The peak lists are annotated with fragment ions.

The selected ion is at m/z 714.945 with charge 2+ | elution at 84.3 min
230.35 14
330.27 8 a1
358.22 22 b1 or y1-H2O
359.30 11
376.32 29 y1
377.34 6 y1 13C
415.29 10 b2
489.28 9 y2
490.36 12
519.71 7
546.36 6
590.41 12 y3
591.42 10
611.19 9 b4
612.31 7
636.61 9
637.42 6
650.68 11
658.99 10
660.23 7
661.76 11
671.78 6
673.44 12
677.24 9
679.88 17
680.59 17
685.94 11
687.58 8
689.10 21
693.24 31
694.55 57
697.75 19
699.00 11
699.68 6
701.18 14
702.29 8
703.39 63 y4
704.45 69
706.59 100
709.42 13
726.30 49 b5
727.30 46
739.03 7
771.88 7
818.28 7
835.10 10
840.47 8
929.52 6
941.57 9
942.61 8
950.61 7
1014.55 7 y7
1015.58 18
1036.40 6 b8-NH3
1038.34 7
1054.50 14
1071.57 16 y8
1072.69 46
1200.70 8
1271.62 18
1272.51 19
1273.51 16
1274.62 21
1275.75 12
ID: [TMT6plex]-QGPVDLTLK[TMT6plex], 99%
Calculated monoisotopic mass: 1427.8754 Da | Matched intensity: 23% | Protein: Oligophrenin-1 (Ophn1, Q99J31) | Location: 311-319 | Species: Mus musculus | Precursor neutral mass: 1427.875 Da | Order not shown by the fragments: P3-V4

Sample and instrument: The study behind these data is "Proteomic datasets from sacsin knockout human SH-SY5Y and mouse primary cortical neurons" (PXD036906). This sample is of Mus musculus origin. Cleaved with trypsin. Dissociation method: CID. The fragment scans are low resolution (about ±0.5 m/z).